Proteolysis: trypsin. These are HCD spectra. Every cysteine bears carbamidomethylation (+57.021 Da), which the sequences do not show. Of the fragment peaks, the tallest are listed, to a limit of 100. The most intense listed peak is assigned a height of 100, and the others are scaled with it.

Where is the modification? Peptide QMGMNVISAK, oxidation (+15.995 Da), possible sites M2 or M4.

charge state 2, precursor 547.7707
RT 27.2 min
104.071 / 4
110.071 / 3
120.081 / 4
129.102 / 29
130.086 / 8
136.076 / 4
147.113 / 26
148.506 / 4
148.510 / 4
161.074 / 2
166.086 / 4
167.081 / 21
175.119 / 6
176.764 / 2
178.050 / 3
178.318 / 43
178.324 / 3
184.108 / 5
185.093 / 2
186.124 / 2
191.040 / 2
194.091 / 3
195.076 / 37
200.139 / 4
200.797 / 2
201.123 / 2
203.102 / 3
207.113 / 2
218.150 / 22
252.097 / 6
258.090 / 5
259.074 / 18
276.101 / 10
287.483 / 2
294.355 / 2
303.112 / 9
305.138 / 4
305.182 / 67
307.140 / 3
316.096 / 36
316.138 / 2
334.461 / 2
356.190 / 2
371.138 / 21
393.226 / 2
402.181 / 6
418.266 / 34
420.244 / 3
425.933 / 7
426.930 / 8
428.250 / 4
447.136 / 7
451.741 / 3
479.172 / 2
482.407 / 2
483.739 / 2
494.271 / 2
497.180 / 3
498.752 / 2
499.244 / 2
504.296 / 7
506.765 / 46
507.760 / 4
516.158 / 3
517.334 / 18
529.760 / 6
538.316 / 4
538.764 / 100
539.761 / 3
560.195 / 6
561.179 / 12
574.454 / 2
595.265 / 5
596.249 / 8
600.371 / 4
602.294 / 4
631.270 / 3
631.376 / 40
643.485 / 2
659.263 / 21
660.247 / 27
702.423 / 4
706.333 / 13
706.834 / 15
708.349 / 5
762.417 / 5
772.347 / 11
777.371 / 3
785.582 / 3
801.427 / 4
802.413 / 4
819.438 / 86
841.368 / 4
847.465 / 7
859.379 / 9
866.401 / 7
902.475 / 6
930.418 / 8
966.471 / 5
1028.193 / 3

The modification is on M2: QM(ox)GMNVISAK. With the modification on M2 there is a fit to b2+ at 276.101, y7+ at 762.417 and y8+ at 819.438; with it on M4 there is not.

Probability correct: 99%
Assignments:
147.113  y1+ +K
218.150  y2+ +A
305.182  y3+ +S
418.266  y4+ +I
517.334  y5+ +V
631.376  y6+ +N
762.417  y7+ +M
819.438  y8+ +G
966.471  y9+ +M(ox)
483.739  y9++
276.101  b2+ +QM(ox)
129.102  y1-H2O+
130.086  y1-NH3+
200.139  y2-H2O+
201.123  y2-NH3+
801.427  y8-H2O+
802.413  y8-NH3+
902.475  y9-CH4SO+
451.741  y9-CH4SO++
258.090  b2-H2O+
259.074  b2-NH3+
316.096  b3-NH3+
447.136  b4-NH3+
560.195  b5-H2O+
561.179  b5-NH3+
659.263  b6-H2O+
660.247  b6-NH3+
772.347  b7-H2O+
859.379  b8-H2O+
930.418  b9-H2O+
538.764  prec-H2O++
303.112  GMN internal
402.181  GMNV internal